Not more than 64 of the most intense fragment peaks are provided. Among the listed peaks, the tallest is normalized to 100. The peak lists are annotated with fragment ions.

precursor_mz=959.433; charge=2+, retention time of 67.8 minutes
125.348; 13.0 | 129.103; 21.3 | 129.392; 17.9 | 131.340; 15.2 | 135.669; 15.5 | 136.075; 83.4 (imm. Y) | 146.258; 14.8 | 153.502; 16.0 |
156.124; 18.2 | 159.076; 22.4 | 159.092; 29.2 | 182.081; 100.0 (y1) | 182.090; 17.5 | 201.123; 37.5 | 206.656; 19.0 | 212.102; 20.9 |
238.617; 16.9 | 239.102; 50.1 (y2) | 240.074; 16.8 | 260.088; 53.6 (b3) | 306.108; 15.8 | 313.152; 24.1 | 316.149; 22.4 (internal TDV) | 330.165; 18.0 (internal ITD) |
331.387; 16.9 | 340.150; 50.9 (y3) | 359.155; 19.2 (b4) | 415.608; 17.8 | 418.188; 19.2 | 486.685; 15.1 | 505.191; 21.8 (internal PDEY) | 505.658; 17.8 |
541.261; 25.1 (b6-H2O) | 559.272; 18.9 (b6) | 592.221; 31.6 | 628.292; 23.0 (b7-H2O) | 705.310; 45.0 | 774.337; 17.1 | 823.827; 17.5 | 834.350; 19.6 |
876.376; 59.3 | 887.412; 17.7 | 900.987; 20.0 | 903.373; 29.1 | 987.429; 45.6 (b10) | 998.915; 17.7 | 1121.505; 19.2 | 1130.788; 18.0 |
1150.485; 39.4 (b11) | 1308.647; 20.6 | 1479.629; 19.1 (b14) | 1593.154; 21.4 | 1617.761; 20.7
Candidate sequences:
  SDGVSLSPDEYITDVTGY, probability 99%
Modified residues: none
Chemical formula: C83H124N18O34
Share of listed intensity explained: 42%
Bonds covered: 9 of 17
Measured neutral mass: 1916.851 Da
Specificity: one end was not made by the enzyme
Order not shown by the fragments: S1-G3, S5-L6, S7-E10, I12-D14

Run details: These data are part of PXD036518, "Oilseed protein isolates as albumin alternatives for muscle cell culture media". The proteins had been digested by trypsin. Fragment spectra were generated by HCD and measured on Orbitrap Exploris 480.